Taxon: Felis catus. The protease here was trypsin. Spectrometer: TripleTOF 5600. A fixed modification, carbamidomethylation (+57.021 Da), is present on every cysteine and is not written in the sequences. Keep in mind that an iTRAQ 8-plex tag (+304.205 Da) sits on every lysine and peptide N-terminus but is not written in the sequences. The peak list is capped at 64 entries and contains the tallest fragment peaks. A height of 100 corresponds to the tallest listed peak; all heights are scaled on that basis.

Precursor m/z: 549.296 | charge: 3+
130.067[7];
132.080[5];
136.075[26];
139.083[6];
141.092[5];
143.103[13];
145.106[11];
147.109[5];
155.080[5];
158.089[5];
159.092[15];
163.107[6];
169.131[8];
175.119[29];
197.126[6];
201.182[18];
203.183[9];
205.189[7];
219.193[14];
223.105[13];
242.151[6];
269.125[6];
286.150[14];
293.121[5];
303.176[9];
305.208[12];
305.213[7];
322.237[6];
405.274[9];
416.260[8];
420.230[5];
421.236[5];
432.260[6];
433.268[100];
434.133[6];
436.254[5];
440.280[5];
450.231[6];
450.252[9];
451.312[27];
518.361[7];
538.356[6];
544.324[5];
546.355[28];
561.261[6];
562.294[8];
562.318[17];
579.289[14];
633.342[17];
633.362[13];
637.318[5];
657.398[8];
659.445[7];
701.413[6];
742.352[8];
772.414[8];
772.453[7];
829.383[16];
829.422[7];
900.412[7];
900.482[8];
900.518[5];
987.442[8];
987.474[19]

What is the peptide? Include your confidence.
QLLSASYEFQR - 99%

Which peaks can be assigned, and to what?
{"y1": 175.12, "y2": 303.18, "y3": 450.25, "y4": 579.29, "y5": 742.35, "y6": 829.38, "y7": 900.41, "y8": 987.44, "b1": 433.27, "b2": 546.36, "b3": 659.45, "y2-17": 286.15, "a1": 405.27, "a2": 518.36, "imm. Y": 136.08, "tag ion": 305.21}

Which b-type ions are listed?
b1, b2 and b3.